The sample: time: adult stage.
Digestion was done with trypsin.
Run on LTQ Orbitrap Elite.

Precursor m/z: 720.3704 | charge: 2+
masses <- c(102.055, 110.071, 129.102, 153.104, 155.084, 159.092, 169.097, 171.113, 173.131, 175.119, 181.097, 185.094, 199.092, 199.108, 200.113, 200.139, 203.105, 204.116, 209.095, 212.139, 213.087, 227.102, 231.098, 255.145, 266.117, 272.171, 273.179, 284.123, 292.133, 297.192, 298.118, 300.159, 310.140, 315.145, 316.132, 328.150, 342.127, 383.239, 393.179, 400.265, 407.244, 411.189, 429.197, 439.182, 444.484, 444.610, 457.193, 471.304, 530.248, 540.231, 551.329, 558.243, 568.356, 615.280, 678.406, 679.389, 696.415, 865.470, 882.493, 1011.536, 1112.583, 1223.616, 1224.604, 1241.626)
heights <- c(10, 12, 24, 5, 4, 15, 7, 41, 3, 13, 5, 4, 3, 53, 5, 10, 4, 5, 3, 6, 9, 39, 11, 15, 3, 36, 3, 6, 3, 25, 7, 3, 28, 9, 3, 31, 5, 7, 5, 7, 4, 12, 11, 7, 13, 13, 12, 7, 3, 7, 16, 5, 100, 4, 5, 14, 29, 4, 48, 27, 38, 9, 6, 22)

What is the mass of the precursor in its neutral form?
The neutral mass is 1438.726 Da, from (m/z − 1.00728) × 2.

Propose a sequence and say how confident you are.
TPETEWQPAKPR (confidence 99%)

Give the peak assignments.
{"102.055": "immonium E", "159.092": "immonium W", "169.097": "internal PA", "171.113": "a(2)", "175.119": "y(1)", "181.097": "b(2)-H2O", "199.108": "b(2)", "200.113": "b(2) 13C", "200.139": "internal AK", "213.087": "internal ET-H2O", "227.102": "internal PE", "231.098": "internal ET", "255.145": "y(2)-NH3", "272.171": "y(2)", "297.192": "internal PAK", "300.159": "a(3)", "310.140": "b(3)-H2O", "315.145": "internal WQ", "328.150": "b(3)", "383.239": "y(3)-NH3", "400.265": "y(3)", "411.189": "b(4)-H2O", "429.197": "b(4)", "457.193": "internal PETE", "471.304": "y(4)", "530.248": "a(5)", "540.231": "b(5)-H2O", "551.329": "y(5)-NH3", "558.243": "b(5)", "568.356": "y(5)", "679.389": "y(6)-NH3", "696.415": "y(6)", "865.470": "y(7)-NH3", "882.493": "y(7)", "1011.536": "y(8)", "1112.583": "y(9)", "1223.616": "y(10)-H2O", "1224.604": "y(10)-NH3", "1241.626": "y(10)"}

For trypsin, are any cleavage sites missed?
None present.

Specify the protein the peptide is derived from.
Myoferlin (CSKR_201251, A0A8T1MNR8, Clonorchis sinensis), residues 928 to 939 (other genes whose proteins hold it: 1).

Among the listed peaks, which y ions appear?
y1, y2, y3, y4, y5, y6, y7, y8, y9 and y10.

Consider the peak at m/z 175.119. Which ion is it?
That's y(1) at m/z 175.119, in other words the last residue (R), charge 1+.